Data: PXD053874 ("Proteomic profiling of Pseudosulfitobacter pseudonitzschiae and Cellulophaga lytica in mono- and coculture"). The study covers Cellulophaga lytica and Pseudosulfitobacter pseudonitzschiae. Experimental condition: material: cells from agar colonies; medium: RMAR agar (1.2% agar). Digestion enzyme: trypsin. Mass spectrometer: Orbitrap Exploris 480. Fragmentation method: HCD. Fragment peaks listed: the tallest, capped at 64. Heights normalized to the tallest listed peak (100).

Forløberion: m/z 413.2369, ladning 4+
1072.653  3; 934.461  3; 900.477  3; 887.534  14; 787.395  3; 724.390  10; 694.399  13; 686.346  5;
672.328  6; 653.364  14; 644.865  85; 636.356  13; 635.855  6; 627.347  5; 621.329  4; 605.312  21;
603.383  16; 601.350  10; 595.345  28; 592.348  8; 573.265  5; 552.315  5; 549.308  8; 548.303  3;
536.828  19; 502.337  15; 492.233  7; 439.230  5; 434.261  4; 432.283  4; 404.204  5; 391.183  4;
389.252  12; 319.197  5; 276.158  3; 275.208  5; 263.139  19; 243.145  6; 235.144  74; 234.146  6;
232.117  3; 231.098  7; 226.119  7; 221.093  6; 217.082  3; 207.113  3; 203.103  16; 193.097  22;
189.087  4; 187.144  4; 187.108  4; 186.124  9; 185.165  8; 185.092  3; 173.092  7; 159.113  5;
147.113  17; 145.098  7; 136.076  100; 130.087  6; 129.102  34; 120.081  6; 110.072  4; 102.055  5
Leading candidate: VYVSEGKGNITINKK
Match confidence: 99%
Mods: none
Error: +2.2 ppm
Explained intensity: 66%
Bond coverage: 11 of 14
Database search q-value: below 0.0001
Source protein: Small ribosomal subunit protein uS9 (rpsI, F0RC29)
Taxon: Cellulophaga lytica
Neutral mass: 1648.918 Da
Residues whose order the peaks leave open: V1-Y2, G6-K7, G8-N9
Interpreted peaks:
1072.653  3 y10; 934.461  3 b9; 900.477  3 none; 887.534  14 y8; 787.395  3 none; 724.390  10 none; 694.399  13 y13(2+); 686.346  5 none;
672.328  6 none; 653.364  14 none; 644.865  85 y12(2+); 636.356  13 y12-17(2+); 635.855  6 y12-18(2+); 627.347  5 none; 621.329  4 none; 605.312  21 none;
603.383  16 y5; 601.350  10 y11(2+); 595.345  28 none; 592.348  8 y11-18(2+); 573.265  5 none; 552.315  5 none; 549.308  8 none; 548.303  3 none;
536.828  19 y10(2+); 502.337  15 y4; 492.233  7 none; 439.230  5 none; 434.261  4 none; 432.283  4 none; 404.204  5 none; 391.183  4 none;
389.252  12 y3; 319.197  5 none; 276.158  3 none; 275.208  5 y2; 263.139  19 b2; 243.145  6 internal NK; 235.144  74 a2; 234.146  6 none;
232.117  3 none; 231.098  7 none; 226.119  7 none; 221.093  6 none; 217.082  3 internal SE; 207.113  3 none; 203.103  16 none; 193.097  22 none;
189.087  4 internal SE-28; 187.144  4 none; 187.108  4 internal VS; 186.124  9 internal GK; 185.165  8 none; 185.092  3 none; 173.092  7 none; 159.113  5 internal VS-28;
147.113  17 y1; 145.098  7 none; 136.076  100 Y immonium; 130.087  6 y1-17; 129.102  34 y1-18; 120.081  6 none; 110.072  4 none; 102.055  5 E immonium